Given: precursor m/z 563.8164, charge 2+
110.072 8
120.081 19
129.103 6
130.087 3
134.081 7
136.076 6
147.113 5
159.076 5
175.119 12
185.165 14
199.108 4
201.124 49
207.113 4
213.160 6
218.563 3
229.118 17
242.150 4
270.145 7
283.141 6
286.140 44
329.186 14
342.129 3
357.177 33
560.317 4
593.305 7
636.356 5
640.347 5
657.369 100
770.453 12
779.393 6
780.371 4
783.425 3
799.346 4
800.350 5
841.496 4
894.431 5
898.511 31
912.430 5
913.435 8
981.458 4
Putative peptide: DIGAIPGQLSR - 99%
Formula: C48H83N15O16; Theoretical neutral mass: 1125.6142 Da; Intensity explained: 68%; Bonds covered: 6 of 10; Order not shown by the fragments: D1-I2, G7-S10
Annotated peaks:
110.072 8 n/a
120.081 19 n/a
129.103 6 n/a
130.087 3 n/a
134.081 7 n/a
136.076 6 n/a
147.113 5 n/a
159.076 5 n/a
175.119 12 y1
185.165 14 n/a
199.108 4 n/a
201.124 49 a2
207.113 4 n/a
213.160 6 n/a
218.563 3 n/a
229.118 17 b2
242.150 4 internal QL
270.145 7 n/a
283.141 6 internal PGQ
286.140 44 b3
329.186 14 y6^2
342.129 3 n/a
357.177 33 b4
560.317 4 y5
593.305 7 n/a
636.356 5 n/a
640.347 5 y6-17
657.369 100 y6
770.453 12 y7
779.393 6 n/a
780.371 4 n/a
783.425 3 n/a
799.346 4 n/a
800.350 5 n/a
841.496 4 y8
894.431 5 n/a
898.511 31 y9
912.430 5 n/a
913.435 8 n/a
981.458 4 n/a

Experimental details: The protease used was trypsin. The spectra were recorded on Q Exactive.